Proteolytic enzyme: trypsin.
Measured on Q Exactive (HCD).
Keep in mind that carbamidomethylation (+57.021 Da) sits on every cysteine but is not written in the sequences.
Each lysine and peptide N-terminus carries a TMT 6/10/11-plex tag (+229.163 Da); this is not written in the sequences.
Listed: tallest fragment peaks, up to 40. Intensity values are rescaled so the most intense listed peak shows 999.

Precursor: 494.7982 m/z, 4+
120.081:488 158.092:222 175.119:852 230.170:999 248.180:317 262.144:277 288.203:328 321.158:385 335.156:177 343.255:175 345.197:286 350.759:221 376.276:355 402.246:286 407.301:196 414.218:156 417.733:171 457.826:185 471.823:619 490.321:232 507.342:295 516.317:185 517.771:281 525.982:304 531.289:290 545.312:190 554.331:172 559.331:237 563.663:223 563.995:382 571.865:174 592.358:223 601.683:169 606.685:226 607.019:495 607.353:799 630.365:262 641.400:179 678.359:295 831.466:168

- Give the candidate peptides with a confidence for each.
  IKLEAERFENLR (99%)

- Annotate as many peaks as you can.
  120.081 [immonium F], 158.092 [y1-NH3], 175.119 [y1], 230.170 [whole tag], 288.203 [y2], 343.255 [b1], 350.759 [b2^2+], 402.246 [y3], 407.301 [b3^2+], 417.733 [y6^2+], 471.823 [b4^2+], 507.342 [b5^2+], 517.771 [y8^2+], 531.289 [y4], 545.312 [y11^3+], 563.663 [b10^3+], 563.995 [b10^3+ isotope], 571.865 [b6^2+], 641.400 [b7-NH3^2+], 678.359 [y5]

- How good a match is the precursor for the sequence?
  Calculated m/z: 494.7978; error: +0.8 ppm.

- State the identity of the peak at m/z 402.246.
  The ion at m/z 402.246 is y3, corresponding to the last 3 residues (NLR), charge 1+.